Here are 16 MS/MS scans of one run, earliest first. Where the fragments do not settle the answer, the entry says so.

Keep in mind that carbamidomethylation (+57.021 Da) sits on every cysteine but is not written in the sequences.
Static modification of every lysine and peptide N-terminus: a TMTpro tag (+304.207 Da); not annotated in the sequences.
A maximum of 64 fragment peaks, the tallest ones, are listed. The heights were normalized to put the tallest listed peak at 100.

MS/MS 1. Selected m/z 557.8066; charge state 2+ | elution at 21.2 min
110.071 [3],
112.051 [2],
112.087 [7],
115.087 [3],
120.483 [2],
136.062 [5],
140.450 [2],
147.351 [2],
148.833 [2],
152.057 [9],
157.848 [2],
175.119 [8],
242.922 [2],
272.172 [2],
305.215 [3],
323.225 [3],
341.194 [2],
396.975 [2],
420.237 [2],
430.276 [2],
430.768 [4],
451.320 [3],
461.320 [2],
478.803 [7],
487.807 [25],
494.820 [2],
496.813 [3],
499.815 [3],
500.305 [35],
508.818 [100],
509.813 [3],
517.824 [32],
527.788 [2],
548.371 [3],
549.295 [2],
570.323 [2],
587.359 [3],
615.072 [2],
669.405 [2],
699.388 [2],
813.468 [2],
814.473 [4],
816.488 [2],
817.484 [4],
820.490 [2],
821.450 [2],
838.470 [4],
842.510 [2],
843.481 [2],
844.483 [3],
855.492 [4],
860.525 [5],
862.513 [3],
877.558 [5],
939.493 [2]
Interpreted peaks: no assignments
ID: unknown
Precursor neutral mass: 1113.599 Da

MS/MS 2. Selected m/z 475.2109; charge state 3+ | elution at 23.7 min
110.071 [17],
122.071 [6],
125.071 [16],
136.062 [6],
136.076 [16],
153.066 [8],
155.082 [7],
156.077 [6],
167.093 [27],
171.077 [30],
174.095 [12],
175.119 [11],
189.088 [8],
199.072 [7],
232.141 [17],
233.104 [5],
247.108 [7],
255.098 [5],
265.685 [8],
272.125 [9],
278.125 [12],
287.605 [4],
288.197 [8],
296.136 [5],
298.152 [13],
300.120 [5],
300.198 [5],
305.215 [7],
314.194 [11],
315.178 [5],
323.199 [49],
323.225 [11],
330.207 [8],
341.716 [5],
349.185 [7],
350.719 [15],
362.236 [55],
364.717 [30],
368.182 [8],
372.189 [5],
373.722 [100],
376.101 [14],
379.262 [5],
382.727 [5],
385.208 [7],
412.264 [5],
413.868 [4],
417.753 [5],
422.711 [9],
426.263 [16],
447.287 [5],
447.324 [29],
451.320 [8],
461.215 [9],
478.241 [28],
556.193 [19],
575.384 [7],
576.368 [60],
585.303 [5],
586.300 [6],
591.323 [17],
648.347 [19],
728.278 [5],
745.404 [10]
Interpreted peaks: no assignments
ID: not identified
Precursor neutral mass: 1422.611 Da

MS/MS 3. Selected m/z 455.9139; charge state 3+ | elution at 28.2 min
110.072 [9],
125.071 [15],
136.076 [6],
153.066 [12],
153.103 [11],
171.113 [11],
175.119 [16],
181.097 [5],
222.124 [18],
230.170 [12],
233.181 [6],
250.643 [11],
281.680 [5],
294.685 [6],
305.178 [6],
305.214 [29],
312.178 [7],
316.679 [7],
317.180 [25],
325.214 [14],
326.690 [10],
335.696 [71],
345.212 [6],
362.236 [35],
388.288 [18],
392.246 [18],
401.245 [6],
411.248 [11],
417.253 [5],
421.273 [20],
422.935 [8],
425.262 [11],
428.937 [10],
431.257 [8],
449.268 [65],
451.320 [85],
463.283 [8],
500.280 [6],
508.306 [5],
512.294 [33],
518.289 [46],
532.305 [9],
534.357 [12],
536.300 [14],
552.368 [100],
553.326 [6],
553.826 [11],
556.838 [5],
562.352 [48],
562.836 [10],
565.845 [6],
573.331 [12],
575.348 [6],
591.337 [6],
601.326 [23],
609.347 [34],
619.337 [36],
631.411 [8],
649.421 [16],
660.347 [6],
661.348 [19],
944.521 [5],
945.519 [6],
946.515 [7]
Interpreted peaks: 305.21 whole tag, 325.21 y3^2, 362.24 b1, 421.27 a2, 431.26 b2-H2O, 449.27 b2, 451.32 y1, 508.31 a3, 518.29 b3-H2O, 534.36 y2-H2O, 536.30 b3, 552.37 y2, 619.34 b4-H3PO4, 631.41 y3-H2O, 649.42 y3
ID: GSST(ph)PTK
Assignment confidence: 85%
Also possible: anything else, 15%
Calculated monoisotopic mass: 1364.7198 Da
Precursor mass error: +0.1 ppm
Bonds covered: 6 of 6
Protein match: C-Jun-amino-terminal kinase-interacting protein 4 (SPAG9, O60271)
Precursor neutral mass: 1364.720 Da

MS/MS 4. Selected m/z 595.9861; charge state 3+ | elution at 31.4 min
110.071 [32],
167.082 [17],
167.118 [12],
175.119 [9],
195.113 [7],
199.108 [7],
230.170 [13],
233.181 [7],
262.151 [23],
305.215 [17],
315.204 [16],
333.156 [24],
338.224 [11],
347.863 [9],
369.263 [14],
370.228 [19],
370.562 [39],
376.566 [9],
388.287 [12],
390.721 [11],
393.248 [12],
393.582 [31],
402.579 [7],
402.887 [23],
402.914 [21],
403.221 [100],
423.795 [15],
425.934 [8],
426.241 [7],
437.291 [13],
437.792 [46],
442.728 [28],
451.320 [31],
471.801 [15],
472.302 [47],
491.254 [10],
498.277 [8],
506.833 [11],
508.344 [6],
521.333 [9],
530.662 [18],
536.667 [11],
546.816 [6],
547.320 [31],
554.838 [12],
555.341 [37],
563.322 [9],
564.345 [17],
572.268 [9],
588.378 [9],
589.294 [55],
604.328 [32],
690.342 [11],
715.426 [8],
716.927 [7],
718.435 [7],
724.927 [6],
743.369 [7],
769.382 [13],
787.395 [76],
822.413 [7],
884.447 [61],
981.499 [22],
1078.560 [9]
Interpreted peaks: no assignments
ID: unidentified
Precursor neutral mass: 1784.936 Da

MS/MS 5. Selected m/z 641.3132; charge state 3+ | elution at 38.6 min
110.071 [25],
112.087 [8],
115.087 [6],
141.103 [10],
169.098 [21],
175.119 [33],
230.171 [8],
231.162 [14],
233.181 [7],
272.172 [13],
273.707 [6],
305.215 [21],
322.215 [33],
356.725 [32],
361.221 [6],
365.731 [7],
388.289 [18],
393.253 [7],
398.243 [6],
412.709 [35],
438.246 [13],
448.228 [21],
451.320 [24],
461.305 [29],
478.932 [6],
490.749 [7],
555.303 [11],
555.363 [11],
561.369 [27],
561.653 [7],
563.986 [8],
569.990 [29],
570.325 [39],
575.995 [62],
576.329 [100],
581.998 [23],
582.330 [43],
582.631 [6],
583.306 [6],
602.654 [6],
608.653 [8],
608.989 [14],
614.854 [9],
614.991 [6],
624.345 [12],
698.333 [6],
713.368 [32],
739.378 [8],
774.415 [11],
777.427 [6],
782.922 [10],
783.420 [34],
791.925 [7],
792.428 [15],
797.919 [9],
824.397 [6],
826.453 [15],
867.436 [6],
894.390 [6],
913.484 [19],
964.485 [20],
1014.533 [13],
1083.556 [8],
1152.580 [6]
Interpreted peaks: 110.07 immonium H, 112.09 immonium R-NH3, 175.12 y1, 231.16 b1^2, 305.22 whole tag, 322.22 b3-H3PO4^2, 361.22 y3, 555.30 y5, 608.65 precursor-H3PO4^3, 608.99 precursor-H3PO4^3 iso1, 713.37 y7, 826.45 y8, 913.48 y9, 1014.53 y10, 1083.56 y11-H3PO4
ID: RLS(ph)S(ph)TSLASGHSVR
Assignment confidence: 70%
Also possible: RLS(ph)ST(ph)SLASGHSVR, 25%
Positional isomers that this scan does not fully resolve.
Protein match: Serine/threonine-protein kinase D2 (PRKD2, Q9BZL6)
Precursor neutral mass: 1920.918 Da

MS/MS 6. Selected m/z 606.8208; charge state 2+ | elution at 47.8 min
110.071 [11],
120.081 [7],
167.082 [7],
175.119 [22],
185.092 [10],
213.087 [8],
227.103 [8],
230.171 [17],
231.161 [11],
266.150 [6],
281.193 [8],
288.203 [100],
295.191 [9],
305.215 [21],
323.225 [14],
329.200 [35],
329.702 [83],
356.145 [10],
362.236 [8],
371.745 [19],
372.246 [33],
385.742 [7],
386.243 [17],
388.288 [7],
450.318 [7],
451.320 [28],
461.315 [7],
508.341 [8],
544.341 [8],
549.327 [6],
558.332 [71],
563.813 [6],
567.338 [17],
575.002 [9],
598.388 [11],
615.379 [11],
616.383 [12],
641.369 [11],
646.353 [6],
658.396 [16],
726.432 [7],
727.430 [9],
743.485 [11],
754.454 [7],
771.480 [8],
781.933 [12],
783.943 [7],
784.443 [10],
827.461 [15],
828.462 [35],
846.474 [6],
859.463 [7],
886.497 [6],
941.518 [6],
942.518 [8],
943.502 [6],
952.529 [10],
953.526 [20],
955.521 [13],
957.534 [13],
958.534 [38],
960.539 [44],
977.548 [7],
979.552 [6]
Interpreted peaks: 175.12 y1, 288.20 y2, 305.22 whole tag, 362.24 b1, 544.34 b3-H3PO4, 615.38 b4-H3PO4, 827.46 b6-H3PO4
ID: GLS(ph)APDLR
Assignment confidence: 85%
Also possible: anything else, 15%
Calculated monoisotopic mass: 1211.6236 Da
Precursor mass error: +2.8 ppm
Bonds covered: 3 of 7
Protein match: Junctional cadherin 5-associated protein (JCAD, Q9P266)
Precursor neutral mass: 1211.627 Da

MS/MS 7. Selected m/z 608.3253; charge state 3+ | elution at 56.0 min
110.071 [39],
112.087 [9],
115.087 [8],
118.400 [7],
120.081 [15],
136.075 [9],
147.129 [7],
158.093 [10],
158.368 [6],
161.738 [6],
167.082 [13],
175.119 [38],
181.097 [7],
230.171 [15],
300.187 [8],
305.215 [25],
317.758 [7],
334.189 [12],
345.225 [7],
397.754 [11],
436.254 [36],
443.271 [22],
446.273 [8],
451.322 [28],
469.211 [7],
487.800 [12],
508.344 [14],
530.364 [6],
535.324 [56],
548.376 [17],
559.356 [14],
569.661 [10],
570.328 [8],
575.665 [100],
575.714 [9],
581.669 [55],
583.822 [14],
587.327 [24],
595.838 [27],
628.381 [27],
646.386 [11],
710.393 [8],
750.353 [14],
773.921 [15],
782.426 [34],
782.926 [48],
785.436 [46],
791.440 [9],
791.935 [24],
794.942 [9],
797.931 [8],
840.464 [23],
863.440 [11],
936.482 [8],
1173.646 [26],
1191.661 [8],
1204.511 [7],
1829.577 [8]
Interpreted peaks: 112.09 immonium R-NH3, 158.09 y1-NH3, 175.12 y1, 305.22 whole tag, 345.23 y3, 436.25 b1, 443.27 b5^2, 446.27 y4, 535.32 b2, 559.36 y5, 575.67 precursor-H3PO4^3, 583.82 b8-H3PO4^2, 595.84 y11-H3PO4^2, 628.38 y6-H3PO4, 840.46 y8-H3PO4
ID: MVPPRPDS(ph)LTGLR
Assignment confidence: 98%
Also possible: none
Calculated monoisotopic mass: 1821.9497 Da
Precursor mass error: +2.4 ppm
Bonds covered: 7 of 12
Protein match: Plakophilin-4 (PKP4, Q99569)
Precursor neutral mass: 1821.954 Da

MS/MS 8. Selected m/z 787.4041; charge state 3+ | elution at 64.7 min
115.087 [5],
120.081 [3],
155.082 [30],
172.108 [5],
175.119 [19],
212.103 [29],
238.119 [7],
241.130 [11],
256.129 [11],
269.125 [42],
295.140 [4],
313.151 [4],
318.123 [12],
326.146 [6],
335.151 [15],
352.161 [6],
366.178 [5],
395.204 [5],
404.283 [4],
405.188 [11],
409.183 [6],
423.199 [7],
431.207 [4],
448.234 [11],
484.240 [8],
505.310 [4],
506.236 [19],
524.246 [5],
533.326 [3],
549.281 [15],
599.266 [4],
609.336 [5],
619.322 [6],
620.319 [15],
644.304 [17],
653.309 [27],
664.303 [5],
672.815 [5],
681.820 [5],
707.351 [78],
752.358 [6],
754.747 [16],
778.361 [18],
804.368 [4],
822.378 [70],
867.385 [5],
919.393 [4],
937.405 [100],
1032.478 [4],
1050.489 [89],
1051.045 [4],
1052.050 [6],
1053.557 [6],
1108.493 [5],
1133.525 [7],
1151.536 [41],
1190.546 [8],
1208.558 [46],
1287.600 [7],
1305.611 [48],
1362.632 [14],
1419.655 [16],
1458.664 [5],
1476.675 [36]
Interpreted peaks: no assignments
ID: none found
Precursor neutral mass: 2359.190 Da

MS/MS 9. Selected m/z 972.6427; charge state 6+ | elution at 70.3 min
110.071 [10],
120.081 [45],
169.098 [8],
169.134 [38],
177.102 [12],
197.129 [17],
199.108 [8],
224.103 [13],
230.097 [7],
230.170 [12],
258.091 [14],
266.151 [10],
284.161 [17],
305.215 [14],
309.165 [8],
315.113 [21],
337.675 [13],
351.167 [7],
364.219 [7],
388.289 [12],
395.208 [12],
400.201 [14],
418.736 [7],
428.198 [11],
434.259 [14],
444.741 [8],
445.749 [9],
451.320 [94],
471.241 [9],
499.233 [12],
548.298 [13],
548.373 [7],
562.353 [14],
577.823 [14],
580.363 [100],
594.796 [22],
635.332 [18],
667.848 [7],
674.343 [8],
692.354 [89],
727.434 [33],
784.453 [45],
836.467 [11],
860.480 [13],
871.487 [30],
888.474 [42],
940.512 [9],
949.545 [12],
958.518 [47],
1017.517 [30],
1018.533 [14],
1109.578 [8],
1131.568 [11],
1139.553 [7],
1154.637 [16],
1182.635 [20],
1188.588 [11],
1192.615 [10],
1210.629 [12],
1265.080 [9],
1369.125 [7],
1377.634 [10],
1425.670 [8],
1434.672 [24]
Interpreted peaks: no assignments
ID: no confident match
Precursor neutral mass: 5829.813 Da

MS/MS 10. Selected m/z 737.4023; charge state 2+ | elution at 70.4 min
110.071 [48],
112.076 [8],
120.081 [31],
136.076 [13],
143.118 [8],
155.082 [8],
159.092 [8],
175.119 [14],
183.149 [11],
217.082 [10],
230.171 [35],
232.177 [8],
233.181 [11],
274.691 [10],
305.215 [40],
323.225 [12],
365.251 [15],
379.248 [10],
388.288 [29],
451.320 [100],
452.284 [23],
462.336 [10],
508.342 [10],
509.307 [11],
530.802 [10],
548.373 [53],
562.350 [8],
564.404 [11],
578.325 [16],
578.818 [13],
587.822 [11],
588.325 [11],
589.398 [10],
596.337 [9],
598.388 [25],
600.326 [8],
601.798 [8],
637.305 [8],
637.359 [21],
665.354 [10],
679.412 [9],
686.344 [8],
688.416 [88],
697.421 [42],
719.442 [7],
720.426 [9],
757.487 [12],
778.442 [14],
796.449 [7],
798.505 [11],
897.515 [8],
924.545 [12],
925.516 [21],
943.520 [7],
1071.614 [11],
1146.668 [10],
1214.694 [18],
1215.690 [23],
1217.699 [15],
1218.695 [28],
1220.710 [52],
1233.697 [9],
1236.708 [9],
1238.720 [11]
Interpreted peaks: 120.08 immonium F, 305.22 whole tag, 451.32 y1, 452.28 b1, 509.31 b2, 578.33 b3-H3PO4, 598.39 y2, 665.35 b4-H3PO4, 688.42 precursor-H3PO4^2, 778.44 b5-H3PO4, 798.51 y4, 924.55 y6-H3PO4, 925.52 b6-H3PO4
ID: FGS(ph)SLFK
Assignment confidence: 80%
Also possible: FGSS(ph)LFK, 10%
Positional isomers that this scan does not fully resolve.
Protein match: ORC ubiquitin ligase 1 (OBI1, Q5W0B1)
Precursor neutral mass: 1472.790 Da

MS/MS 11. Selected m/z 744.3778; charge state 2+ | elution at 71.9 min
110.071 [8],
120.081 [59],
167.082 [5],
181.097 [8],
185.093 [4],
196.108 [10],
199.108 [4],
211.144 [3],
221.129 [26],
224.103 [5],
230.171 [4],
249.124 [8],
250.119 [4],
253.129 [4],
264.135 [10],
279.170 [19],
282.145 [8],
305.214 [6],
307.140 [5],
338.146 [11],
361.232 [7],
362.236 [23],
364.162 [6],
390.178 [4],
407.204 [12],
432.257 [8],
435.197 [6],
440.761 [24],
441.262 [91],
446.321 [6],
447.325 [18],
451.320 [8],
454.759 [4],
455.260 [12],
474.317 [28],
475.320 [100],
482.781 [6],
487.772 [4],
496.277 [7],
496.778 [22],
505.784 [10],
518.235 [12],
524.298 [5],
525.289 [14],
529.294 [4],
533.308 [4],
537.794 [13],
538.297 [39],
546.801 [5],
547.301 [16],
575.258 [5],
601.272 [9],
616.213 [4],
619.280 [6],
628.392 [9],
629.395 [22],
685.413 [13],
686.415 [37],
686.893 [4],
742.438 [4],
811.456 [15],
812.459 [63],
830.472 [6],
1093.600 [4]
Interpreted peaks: no assignments
ID: unidentified
Precursor neutral mass: 1486.741 Da

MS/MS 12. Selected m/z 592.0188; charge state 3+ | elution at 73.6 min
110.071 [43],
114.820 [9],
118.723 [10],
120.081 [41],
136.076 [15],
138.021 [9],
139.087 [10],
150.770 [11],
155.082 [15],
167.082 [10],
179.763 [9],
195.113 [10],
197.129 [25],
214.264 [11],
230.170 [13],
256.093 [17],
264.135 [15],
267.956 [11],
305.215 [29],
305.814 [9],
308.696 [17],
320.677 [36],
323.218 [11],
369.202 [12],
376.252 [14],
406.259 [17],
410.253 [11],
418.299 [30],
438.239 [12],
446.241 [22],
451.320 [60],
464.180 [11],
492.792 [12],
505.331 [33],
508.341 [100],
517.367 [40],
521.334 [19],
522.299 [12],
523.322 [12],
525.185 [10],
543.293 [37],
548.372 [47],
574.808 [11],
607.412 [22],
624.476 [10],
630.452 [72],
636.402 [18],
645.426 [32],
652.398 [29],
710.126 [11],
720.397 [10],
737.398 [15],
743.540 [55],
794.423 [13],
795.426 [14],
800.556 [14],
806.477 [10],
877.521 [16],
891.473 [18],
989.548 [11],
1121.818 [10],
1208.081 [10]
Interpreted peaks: 305.22 whole tag, 418.30 b1, 451.32 y1, 508.34 y2, 517.37 b2, 607.41 y3, 630.45 b3, 743.54 b4, 800.56 b5
ID: LVLLGES(ph)AVGK
Assignment confidence: 95%
Also possible: none
Calculated monoisotopic mass: 1773.0298 Da
Precursor mass error: +2.7 ppm
Bonds covered: 8 of 10
Precursor neutral mass: 1773.035 Da

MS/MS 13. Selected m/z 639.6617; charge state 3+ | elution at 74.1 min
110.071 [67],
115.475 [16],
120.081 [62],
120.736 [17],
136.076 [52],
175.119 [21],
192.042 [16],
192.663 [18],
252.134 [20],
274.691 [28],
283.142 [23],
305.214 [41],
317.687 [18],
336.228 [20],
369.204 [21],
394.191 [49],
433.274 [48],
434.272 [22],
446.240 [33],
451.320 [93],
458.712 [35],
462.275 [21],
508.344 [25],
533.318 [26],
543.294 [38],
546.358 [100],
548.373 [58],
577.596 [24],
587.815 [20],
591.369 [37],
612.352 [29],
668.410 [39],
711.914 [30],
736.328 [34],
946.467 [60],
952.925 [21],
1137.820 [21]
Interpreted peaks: no assignments
ID: no peptide assigned
Precursor neutral mass: 1915.963 Da

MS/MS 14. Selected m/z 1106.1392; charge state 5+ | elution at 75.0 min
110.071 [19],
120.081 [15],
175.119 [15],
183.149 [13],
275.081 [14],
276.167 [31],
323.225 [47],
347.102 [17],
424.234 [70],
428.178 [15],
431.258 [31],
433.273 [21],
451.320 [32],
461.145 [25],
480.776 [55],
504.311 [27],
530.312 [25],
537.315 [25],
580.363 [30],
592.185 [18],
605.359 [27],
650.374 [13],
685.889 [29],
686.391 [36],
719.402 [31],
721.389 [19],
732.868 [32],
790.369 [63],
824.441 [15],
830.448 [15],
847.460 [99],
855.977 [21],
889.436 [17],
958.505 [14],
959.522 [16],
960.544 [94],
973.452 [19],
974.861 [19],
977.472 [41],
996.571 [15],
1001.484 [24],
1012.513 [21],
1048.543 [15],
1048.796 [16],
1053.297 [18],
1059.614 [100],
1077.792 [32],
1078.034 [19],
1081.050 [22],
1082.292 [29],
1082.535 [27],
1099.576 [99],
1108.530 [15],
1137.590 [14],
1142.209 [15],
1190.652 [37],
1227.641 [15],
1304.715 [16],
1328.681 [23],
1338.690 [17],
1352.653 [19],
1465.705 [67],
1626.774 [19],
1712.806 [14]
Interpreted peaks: no assignments
ID: no peptide assigned
Precursor neutral mass: 5525.660 Da

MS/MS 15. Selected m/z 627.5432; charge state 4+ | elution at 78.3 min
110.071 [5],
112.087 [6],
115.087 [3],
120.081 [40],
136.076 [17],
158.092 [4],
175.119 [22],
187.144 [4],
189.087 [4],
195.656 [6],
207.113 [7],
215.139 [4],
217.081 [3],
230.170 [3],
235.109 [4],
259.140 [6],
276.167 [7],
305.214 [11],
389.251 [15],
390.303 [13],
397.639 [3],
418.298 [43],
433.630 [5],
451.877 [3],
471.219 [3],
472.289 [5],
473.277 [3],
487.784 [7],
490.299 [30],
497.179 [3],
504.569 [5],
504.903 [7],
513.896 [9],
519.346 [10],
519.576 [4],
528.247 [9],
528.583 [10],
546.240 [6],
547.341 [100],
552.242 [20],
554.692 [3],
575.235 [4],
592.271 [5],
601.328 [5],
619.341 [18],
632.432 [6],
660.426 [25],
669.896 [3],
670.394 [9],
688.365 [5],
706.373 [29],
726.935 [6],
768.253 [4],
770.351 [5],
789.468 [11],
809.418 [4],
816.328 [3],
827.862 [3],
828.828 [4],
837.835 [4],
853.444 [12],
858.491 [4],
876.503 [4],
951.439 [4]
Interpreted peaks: no assignments
ID: no reliable match
Precursor neutral mass: 2506.144 Da

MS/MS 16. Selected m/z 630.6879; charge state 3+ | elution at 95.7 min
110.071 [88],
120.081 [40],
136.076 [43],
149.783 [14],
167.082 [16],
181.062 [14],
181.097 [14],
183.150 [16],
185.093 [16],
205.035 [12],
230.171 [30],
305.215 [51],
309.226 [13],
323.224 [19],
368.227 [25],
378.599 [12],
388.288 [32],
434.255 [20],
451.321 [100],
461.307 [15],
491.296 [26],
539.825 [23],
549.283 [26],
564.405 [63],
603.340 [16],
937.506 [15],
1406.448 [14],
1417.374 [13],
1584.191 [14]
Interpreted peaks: no assignments
ID: no confident match
Precursor neutral mass: 1889.042 Da

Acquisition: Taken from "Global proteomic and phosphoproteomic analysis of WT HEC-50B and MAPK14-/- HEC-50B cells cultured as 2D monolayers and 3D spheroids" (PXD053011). Species: Homo sapiens. Conditions of this sample: strain: HEC-50B; material: cells; time: 12 days culture; extract: phosphopeptides (Fe-NTA enrichment); mixed conditions: wild type and MAPK14 knockout, 2D monolayer and 3D spheroid; fraction: 3. Protease: trypsin. Recorded with HCD fragmentation (instrument: Orbitrap Exploris 480).